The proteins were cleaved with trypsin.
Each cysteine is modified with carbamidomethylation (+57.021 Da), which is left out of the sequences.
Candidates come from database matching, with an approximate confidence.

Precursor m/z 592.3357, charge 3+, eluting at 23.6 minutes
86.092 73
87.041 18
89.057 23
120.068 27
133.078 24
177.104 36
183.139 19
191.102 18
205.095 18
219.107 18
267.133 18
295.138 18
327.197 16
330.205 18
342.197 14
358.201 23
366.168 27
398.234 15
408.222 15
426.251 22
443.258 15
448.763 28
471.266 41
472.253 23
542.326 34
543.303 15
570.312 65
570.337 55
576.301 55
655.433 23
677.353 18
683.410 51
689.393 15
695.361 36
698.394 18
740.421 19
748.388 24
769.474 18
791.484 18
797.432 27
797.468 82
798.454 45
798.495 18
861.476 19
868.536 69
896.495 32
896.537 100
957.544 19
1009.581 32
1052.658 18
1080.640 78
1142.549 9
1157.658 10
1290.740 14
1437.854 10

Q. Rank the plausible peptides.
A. RSGGIVIGGVIAPIFFAT
Confidence in the match: confident, 99%
Could also be: none

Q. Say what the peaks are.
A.
mz,ion
120.068,y1 +T
191.102,y2 +A
471.266,b5
570.337,b6 +V
683.410,b7 +I
797.468,b9 +GG
896.537,b10 +V
448.763,b10²⁺
1080.640,b12 +IA
1437.854,b15 +PIF
677.353,y6-H2O
748.388,y7-H2O
861.476,y8-H2O
868.536,a10
1052.658,a12

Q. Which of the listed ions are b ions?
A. b5, b6, b7, b9, b10, b12 and b15.

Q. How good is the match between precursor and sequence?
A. The calculated value is m/z 592.3453, and the resulting error is -16.2 ppm.

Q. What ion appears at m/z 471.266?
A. The peak at m/z 471.266 is the ion b5, which here means the first 5 residues (RSGGI), charge 1+.